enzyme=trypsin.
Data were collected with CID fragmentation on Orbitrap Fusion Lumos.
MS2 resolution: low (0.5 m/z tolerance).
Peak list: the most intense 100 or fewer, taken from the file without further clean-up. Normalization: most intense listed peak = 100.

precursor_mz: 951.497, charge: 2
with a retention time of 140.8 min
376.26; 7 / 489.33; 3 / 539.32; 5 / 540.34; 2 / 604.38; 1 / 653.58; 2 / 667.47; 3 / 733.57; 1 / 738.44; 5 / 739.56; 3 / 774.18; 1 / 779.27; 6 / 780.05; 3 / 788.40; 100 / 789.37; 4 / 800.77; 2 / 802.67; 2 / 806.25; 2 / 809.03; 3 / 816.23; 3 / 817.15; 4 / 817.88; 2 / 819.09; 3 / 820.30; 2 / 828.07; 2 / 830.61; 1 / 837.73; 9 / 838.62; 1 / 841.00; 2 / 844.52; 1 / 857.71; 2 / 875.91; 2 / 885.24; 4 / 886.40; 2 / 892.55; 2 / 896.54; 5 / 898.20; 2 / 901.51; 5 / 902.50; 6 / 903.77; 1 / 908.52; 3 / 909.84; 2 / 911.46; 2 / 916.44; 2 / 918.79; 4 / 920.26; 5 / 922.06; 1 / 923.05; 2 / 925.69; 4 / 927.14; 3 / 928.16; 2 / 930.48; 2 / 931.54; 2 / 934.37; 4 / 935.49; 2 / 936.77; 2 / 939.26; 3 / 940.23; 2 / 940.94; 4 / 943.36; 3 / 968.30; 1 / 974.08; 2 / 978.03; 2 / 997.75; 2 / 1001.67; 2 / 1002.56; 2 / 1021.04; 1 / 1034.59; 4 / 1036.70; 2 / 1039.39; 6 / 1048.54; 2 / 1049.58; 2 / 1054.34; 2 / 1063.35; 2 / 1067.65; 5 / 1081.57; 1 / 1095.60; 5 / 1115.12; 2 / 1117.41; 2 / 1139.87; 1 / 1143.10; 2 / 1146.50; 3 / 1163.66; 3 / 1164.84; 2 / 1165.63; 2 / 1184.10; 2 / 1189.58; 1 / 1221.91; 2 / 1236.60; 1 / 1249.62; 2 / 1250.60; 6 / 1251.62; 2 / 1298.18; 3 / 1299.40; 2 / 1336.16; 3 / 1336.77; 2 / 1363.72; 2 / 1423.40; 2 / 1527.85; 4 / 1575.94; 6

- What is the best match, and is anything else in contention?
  {"DLVPDLSNFYAQYK(tmt)": "high"}

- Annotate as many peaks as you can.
  376.26,y1 +K(tmt)
539.32,y2 +Y
667.47,y3 +Q
738.44,y4 +A
901.51,y5 +Y
1048.54,y6 +F
1249.62,y8 +SN
788.40,y11²⁺ +PDL
837.73,y12²⁺ +V
1001.67,b9
1146.50,b10-H2O